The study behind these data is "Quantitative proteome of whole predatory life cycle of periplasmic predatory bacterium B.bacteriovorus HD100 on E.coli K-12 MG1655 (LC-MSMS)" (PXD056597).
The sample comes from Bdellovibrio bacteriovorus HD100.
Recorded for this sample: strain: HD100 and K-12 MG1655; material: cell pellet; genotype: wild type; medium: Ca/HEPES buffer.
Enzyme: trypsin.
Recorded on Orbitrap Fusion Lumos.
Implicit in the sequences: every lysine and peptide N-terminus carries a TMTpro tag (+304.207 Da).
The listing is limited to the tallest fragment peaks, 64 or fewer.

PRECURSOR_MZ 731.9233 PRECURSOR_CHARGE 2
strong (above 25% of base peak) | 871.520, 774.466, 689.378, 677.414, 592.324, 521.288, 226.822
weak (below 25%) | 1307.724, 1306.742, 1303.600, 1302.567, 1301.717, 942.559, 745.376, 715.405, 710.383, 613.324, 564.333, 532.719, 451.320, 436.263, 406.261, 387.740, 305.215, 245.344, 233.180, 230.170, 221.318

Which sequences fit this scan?
TDAPPPEK
P(correct): 0.99

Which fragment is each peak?
y1 at 451.320, y3 at 677.414, y4 at 774.466, y4²⁺ at 387.740, y5 at 871.520, y5²⁺ at 436.263, y6 at 942.559, b1 at 406.261, b2 at 521.288, b3 at 592.324, b4 at 689.378, a3 at 564.333, tag ion at 305.215

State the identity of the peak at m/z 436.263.
m/z 436.263 represents y5²⁺, namely the last 5 residues (PPPEK), charge 2+.